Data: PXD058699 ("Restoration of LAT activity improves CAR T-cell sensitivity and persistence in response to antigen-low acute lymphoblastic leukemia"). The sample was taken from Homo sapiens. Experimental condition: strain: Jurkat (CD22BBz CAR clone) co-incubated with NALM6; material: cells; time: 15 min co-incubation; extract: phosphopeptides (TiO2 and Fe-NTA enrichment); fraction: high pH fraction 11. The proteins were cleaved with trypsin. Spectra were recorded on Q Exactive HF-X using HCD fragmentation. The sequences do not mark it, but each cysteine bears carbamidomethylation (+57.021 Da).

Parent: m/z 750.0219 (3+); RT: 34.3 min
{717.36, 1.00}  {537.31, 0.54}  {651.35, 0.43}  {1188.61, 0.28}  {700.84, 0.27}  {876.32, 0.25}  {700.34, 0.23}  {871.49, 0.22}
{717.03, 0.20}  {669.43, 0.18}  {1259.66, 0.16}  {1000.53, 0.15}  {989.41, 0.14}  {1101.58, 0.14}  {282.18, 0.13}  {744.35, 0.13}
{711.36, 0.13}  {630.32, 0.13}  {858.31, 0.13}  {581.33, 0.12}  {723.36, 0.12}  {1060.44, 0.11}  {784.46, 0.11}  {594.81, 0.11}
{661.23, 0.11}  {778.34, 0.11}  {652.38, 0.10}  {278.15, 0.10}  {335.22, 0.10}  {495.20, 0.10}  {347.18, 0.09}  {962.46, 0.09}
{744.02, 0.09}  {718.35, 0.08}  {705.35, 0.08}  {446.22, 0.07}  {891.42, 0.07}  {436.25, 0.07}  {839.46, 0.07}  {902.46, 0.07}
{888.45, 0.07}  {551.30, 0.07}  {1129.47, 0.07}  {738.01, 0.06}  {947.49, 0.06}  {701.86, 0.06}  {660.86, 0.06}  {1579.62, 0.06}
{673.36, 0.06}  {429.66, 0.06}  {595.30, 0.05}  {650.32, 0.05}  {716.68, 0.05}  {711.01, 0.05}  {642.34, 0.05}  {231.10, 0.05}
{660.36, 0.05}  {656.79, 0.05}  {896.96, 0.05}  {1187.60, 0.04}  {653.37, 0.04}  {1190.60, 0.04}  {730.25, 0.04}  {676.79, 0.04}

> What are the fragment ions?
537.31 y5
669.43 y6
335.22 y6^2
784.46 y7
871.49 y8
436.25 y8^2
1000.53 y9
1101.58 y10
551.30 y10^2
1188.61 y11
594.81 y11^2
1259.66 y12
630.32 y12^2
902.46 y17^2
278.15 b2
661.23 b5
876.32 b7
989.41 b8
495.20 b8^2
1060.44 b9
1579.62 b14
347.18 b3-H3PO4
730.25 b6-H2O
778.34 b7-H3PO4
858.31 b7-H2O
429.66 b7-H2O^2
891.42 b8-H3PO4
446.22 b8-H3PO4^2
962.46 b9-H3PO4
1129.47 b10-H2O
717.36 p-H3PO4^3
744.02 p-H2O^3
744.35 p-NH3^3
231.10 internal-TE

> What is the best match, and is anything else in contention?
#1 R[Label:13C(6)]DS[Phospho]SESQLASTESDK[Label:2H(4)]PTTGR[Label:13C(6)] (confidence 90%)
#2 R[Label:13C(6)]DSS[Phospho]ESQLASTESDK[Label:2H(4)]PTTGR[Label:13C(6)] (confidence 10%)
Too few site-determining ions to place the modification firmly.